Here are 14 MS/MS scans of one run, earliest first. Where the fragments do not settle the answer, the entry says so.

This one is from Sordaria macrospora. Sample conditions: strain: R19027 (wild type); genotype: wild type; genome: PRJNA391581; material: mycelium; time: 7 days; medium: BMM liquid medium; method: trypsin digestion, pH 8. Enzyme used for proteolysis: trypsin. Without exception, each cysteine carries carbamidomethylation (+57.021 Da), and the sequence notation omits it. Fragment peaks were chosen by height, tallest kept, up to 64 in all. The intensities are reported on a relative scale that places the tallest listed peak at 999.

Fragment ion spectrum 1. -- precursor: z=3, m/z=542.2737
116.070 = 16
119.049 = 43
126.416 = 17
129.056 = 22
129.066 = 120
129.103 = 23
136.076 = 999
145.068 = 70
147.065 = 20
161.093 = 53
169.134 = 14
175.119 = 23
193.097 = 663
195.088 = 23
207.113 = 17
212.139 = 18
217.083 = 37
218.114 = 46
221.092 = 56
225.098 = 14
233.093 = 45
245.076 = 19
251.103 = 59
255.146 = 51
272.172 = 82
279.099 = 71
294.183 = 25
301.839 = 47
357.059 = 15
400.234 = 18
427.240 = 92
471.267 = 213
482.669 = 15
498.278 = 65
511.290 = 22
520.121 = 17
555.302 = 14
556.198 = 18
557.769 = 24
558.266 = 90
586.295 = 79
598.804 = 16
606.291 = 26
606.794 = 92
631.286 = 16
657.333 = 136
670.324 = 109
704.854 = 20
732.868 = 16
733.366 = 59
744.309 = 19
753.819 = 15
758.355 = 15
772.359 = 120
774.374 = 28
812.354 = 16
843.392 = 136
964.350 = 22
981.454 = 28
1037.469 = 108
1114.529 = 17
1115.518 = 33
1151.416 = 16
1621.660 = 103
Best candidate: QRGASWRNDGPGAPR (55%)
Fragment matches: y1 at 175.119, b4++ at 207.113, y2-NH3 at 255.146, y2 at 272.172, y4 at 400.234, y11++ at 606.794

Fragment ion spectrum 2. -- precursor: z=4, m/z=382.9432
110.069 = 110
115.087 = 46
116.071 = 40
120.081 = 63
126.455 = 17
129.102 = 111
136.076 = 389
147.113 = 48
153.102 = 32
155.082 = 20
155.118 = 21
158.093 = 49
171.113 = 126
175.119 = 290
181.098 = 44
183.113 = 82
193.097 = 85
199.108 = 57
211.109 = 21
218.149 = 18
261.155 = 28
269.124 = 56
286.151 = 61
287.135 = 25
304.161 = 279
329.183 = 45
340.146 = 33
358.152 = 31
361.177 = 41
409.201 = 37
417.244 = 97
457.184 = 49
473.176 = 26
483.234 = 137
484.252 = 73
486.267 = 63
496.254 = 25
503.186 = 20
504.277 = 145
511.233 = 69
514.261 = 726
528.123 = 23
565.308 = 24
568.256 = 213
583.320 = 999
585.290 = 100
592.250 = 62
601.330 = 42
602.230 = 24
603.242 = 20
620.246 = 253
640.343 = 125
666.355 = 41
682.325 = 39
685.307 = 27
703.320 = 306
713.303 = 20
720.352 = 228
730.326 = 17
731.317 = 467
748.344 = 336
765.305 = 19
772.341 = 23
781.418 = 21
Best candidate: unidentified

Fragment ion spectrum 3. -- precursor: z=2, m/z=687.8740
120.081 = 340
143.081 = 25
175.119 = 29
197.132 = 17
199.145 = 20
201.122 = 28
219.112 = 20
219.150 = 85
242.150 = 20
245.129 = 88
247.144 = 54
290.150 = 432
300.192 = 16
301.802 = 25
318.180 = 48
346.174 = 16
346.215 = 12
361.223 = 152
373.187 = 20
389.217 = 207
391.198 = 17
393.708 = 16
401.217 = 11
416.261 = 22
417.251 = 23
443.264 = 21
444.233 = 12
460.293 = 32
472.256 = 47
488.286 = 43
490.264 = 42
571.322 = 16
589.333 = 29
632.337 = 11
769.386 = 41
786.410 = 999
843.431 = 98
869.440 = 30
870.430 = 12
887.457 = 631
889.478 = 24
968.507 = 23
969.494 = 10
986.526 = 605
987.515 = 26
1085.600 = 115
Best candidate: unidentified

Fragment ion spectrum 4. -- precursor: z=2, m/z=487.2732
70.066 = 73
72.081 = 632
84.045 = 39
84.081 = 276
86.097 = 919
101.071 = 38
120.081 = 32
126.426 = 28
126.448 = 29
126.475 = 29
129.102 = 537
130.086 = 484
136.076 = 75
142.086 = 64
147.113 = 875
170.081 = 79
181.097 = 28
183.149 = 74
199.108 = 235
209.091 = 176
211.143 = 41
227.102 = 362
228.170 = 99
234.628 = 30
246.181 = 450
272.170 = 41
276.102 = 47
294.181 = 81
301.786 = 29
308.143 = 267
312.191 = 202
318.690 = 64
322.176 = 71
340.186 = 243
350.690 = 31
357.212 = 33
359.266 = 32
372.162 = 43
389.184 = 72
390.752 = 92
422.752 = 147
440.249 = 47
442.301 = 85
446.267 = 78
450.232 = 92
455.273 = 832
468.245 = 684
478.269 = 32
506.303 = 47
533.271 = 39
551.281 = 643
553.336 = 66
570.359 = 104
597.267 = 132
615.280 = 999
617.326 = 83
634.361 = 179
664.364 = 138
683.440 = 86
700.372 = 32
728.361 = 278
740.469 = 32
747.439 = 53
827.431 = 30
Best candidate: unidentified

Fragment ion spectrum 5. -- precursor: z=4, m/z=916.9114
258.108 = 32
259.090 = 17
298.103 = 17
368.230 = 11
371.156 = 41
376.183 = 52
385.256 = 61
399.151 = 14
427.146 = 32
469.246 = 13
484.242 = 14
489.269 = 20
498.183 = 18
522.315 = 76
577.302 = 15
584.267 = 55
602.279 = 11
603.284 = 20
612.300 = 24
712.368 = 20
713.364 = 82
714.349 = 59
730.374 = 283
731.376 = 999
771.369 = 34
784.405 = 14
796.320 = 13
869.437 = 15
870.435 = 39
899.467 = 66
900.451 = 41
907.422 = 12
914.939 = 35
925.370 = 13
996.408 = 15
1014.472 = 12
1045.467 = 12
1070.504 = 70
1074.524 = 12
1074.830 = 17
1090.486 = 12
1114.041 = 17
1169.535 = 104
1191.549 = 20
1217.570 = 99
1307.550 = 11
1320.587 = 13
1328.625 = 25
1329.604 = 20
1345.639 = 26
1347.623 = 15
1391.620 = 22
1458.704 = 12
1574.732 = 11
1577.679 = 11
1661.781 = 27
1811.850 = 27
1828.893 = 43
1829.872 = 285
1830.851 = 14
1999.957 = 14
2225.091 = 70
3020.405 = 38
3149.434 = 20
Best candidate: no peptide assigned

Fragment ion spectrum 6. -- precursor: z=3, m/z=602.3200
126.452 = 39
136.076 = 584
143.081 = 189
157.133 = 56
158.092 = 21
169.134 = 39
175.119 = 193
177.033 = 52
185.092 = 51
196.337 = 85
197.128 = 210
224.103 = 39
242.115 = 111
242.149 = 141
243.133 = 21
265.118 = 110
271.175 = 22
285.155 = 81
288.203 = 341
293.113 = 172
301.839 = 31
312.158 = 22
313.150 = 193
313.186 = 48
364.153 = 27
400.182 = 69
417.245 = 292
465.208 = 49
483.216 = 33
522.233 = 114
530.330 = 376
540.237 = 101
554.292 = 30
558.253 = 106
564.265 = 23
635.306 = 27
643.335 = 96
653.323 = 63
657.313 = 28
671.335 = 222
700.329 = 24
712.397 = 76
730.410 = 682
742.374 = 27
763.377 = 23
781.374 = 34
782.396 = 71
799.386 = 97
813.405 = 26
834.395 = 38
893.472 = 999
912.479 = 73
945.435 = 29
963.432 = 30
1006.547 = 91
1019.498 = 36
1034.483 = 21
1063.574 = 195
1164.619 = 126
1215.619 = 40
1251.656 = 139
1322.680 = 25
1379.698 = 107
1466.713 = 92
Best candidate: unidentified

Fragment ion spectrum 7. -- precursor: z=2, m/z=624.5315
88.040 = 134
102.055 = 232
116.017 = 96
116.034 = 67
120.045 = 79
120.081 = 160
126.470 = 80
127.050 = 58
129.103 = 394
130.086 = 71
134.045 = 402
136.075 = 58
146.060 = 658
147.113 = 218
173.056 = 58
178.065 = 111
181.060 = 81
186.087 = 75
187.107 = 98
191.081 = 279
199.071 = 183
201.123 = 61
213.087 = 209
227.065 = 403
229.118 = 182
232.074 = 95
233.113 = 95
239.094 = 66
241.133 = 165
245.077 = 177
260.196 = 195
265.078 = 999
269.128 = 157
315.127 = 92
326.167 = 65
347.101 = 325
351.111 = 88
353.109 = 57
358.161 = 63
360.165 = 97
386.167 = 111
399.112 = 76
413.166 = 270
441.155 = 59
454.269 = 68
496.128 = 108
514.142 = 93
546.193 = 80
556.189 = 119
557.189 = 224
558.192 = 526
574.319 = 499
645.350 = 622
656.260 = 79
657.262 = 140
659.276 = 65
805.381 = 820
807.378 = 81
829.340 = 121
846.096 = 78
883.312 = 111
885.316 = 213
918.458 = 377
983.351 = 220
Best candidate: unassigned

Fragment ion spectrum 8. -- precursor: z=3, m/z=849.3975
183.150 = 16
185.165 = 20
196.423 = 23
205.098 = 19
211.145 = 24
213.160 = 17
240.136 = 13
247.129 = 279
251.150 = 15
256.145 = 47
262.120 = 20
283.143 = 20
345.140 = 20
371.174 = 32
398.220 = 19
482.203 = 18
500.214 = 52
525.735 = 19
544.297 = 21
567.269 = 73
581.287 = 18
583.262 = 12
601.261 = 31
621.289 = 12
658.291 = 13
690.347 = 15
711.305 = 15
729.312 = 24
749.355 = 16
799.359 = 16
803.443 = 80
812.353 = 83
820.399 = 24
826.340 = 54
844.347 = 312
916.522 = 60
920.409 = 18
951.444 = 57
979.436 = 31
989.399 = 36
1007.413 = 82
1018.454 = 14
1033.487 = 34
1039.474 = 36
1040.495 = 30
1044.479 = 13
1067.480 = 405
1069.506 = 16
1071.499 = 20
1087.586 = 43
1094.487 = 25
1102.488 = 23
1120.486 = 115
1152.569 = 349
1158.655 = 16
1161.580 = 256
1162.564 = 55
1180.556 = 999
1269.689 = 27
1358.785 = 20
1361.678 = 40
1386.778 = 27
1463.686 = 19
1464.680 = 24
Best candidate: no peptide assigned

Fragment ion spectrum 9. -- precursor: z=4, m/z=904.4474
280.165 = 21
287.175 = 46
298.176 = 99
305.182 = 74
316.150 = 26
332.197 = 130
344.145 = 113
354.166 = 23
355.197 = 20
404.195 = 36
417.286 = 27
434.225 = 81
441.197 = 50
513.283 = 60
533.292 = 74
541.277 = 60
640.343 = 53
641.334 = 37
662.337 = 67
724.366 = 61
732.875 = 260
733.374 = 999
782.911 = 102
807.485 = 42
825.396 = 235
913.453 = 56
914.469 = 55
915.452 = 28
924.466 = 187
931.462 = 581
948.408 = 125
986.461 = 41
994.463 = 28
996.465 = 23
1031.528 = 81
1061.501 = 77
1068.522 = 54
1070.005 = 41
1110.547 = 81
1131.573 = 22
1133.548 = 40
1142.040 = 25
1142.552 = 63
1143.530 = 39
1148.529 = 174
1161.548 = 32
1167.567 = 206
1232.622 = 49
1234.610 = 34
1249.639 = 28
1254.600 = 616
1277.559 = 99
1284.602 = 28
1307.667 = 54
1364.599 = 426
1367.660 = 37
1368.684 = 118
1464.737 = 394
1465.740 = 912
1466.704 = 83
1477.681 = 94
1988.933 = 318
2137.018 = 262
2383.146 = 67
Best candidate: unidentified
Seems to contain ions of: DEVPISGWVYEVETGK/2 at m/z 904.44, with y3 at 305.182, b3 at 344.145, y4 at 434.225, b4 at 441.197, y5 at 533.292, y6 at 662.337, y7 at 825.396, y8 at 924.466, y9 at 1110.547, y10 at 1167.567, y11 at 1254.600, y13 at 1464.737

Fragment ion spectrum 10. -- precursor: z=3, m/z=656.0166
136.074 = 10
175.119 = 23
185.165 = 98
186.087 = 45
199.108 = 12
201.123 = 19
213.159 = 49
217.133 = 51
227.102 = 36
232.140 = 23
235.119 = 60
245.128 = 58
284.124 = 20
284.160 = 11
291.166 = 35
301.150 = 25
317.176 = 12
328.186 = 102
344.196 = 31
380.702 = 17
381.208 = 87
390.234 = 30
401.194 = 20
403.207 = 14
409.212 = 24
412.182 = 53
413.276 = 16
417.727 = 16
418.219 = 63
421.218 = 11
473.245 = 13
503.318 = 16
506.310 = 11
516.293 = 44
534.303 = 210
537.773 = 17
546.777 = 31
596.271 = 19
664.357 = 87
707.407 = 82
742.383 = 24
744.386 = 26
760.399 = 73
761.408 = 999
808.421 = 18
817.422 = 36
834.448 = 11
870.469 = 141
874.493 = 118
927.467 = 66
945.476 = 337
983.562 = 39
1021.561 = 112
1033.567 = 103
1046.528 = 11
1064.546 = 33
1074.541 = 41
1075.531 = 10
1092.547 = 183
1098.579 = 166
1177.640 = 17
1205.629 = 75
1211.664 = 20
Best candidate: unassigned
Seems to contain ions of: VLDIYGFIVSGK/2 at m/z 655.87, with b2 at 213.159, y3 at 291.166, b3 at 328.186, y4 at 390.234, y5 at 503.318, y7 at 707.407, b7 at 808.421, y8 at 870.469, y9 at 983.562, y10 at 1098.579, y11 at 1211.664

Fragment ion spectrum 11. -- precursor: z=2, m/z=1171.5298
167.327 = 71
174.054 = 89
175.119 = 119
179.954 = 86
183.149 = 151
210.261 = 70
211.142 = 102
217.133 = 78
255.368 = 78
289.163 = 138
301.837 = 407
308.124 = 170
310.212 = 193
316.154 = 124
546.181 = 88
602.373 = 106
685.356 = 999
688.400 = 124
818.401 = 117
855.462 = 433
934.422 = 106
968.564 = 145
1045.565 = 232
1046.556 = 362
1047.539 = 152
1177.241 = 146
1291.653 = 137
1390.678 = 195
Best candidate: not identified

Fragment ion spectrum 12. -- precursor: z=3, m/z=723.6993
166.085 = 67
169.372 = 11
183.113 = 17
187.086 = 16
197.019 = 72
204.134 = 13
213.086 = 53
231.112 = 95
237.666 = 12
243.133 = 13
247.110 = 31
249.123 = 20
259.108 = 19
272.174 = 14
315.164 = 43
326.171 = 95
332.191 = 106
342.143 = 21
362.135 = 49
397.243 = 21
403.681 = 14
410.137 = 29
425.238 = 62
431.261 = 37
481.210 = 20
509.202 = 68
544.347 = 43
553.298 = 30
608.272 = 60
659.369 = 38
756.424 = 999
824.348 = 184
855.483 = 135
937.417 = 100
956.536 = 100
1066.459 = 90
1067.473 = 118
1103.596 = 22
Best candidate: unknown

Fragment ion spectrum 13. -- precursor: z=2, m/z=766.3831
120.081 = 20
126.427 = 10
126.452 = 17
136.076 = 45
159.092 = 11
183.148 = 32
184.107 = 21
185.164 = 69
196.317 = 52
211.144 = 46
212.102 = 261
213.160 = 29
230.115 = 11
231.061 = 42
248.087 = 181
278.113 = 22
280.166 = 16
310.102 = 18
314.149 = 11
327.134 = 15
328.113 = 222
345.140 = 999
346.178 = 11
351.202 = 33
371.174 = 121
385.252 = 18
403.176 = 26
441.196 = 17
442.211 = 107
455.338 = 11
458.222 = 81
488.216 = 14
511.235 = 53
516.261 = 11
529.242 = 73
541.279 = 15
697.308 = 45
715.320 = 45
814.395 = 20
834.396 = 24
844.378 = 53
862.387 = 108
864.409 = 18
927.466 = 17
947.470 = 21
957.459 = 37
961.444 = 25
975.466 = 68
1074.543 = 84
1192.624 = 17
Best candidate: unidentified

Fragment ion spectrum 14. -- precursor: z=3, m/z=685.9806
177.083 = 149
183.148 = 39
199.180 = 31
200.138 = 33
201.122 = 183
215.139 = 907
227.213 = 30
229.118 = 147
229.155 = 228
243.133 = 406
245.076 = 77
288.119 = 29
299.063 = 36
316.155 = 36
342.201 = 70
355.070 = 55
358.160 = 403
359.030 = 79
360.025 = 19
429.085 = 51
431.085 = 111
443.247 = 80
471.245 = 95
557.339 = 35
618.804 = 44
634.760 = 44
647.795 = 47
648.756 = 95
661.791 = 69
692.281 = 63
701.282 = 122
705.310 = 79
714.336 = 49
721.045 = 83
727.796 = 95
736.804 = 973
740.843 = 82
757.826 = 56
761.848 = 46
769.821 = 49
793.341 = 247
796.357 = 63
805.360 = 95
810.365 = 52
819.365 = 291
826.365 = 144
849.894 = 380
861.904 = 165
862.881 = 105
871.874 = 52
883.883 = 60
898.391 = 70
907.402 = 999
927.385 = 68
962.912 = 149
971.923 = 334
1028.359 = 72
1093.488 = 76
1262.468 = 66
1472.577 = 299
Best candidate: LEDLDEM(ox)DDDAPRYKSK (50%)
Fragment matches: int. DL-CO at 201.122, a2 at 215.139, int. DL at 229.118, b2 at 243.133, int. ED at 245.076, b3 at 358.160, b4 at 471.245, y13++ at 793.341, y14++ at 849.894, y15-H2O++ at 898.391, y15++ at 907.402, y16-H2O++ at 962.912, y16++ at 971.923